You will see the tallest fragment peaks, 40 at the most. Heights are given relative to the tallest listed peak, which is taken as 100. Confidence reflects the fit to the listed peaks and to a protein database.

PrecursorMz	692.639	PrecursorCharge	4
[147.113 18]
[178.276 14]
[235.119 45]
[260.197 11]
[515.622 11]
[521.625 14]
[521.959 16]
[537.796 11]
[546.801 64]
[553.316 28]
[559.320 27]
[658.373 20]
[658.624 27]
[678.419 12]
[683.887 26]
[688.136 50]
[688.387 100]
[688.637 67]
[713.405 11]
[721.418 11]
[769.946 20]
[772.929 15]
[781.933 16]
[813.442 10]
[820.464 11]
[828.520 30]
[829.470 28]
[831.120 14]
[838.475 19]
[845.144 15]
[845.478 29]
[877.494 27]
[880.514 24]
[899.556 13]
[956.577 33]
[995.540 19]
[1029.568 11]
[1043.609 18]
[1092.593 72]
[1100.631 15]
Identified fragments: {"y1 +K": 147.113, "y2 +L": 260.197, "y6": 678.419, "y8 +TT": 880.514, "y9 +D": 995.540, "y10 +P": 1092.593, "y10++": 546.801, "y22+++": 845.144, "y23+++ +P": 877.494, "y23++++": 658.373, "b2 +HP": 235.119, "b13++": 781.933, "b13+++": 521.625, "b14++ +L": 838.475, "b14+++": 559.320, "y10-H2O++": 537.796, "b13-H2O++": 772.929, "b14-H2O++": 829.470, "p-H2O++++": 688.136, "p-NH3++++": 688.387, "b13+++ isotope": 521.959, "y23++++ isotope": 658.624, "p-NH3++++ isotope": 688.637, "y22+++ isotope": 845.478}
Peptide: HPFFLSLGERIHKLPDTTSIFALK, 0.90
Monoisotopic mass: 2766.5221 Da
Explained intensity: 73%
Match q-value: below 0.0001
Neutral mass: 2766.527 Da

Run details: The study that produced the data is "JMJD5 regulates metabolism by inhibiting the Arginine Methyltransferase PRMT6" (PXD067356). Organisms in this study: Homo sapiens and Mus musculus. Recorded for this sample: genotype: JMJD5 catalytically dead mutant. Enzymatic digestion was performed using trypsin. The measurements used Orbitrap Fusion Lumos as the mass spectrometer and HCD for fragmentation.